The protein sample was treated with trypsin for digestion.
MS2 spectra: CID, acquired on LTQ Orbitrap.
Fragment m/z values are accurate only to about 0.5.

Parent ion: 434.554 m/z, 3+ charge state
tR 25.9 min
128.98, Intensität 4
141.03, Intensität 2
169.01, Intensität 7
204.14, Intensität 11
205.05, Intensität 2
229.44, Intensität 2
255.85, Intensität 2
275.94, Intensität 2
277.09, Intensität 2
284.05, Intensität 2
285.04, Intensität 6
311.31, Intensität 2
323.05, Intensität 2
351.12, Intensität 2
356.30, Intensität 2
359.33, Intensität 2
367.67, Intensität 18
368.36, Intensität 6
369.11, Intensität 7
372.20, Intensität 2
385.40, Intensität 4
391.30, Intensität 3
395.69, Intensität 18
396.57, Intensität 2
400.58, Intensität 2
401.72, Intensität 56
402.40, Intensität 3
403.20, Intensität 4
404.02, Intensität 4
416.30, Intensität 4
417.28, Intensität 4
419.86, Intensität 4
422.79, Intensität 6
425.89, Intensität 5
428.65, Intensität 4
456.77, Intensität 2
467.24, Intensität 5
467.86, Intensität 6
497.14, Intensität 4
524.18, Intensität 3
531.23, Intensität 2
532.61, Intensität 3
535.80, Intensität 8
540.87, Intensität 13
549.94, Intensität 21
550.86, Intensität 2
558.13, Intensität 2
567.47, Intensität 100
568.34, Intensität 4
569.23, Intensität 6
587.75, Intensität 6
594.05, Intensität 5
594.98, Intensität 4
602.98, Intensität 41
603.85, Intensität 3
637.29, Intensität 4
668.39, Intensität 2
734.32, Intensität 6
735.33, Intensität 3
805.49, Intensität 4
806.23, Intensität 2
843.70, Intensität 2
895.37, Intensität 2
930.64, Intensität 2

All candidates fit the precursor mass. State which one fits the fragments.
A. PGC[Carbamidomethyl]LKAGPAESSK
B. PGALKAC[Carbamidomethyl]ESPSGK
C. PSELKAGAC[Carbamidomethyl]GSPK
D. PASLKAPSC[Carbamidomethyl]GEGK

Which one? D, PASLKAPSC[Carbamidomethyl]GEGK. Series b and y, matched ions: 3 for A, 5 for B, 1 for C and 19 for D.

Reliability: almost certain, 99%
Labelled peaks: 204.14 = y2; 637.29 = y6; 734.32 = y7; 805.49 = y8; 403.20 = y8(2+); 467.24 = y9(2+); 567.47 = y11(2+); 602.98 = y12(2+); 169.01 = b2; 369.11 = b4; 456.77 = b9(2+); 549.94 = b11(2+); 372.20 = y4-H2O; 540.87 = b11-H2O(2+); 141.03 = a2; 367.67 = y7(2+) or b8-H2O(2+); 735.33 = y7 iso1